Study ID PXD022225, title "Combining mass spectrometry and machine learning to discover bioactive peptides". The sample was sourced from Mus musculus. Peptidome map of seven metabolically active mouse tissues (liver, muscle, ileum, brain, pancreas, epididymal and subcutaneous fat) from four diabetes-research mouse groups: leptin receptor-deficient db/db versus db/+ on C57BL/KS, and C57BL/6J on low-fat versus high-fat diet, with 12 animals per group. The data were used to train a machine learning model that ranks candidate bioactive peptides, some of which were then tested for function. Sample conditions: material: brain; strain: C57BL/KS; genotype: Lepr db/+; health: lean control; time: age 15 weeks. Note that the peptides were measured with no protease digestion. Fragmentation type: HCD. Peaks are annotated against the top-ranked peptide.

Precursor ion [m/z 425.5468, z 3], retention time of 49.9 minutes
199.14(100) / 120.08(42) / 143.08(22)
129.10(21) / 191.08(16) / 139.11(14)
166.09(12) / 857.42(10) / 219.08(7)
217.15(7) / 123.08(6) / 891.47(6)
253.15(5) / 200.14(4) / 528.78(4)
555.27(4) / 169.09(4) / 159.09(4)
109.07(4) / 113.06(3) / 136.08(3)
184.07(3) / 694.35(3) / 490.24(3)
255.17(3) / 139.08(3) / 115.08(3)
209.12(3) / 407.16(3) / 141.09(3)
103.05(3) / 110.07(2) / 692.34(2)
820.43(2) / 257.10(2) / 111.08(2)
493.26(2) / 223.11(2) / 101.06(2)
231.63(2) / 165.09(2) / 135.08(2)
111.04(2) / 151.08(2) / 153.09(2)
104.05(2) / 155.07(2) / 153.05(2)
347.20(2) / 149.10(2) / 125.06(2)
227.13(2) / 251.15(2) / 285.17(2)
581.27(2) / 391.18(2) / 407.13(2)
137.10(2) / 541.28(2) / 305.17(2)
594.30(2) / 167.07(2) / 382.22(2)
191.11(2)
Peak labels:
m/z 166.09: y1 +F
m/z 223.11: y2 +G
m/z 857.42: y7
m/z 493.26: y8^2 +K
m/z 528.78: y9^2 +A
m/z 594.30: y10^2 +M
m/z 219.08: b2 +SM
m/z 555.27: b10^2
m/z 407.16: y4-H2O
m/z 191.08: a2
m/z 104.05: imm. M
m/z 120.08: imm. F
m/z 136.08: imm. Y
Proposed peptide: SMAKYLRDSGF, near certain, 99%
Elemental formula: C56H87N15O17S
Monoisotopic mass: 1273.6125 Da
Share of listed intensity explained: 28%
Cleavages seen: 6 of 10
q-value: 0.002
Protein: Profilin-2 (Pfn2, Q9JJV2)
Protein positions: 130-140
Organism: Mus musculus
Observed mass: 1273.619 Da
Order taken from the database: Y5-S9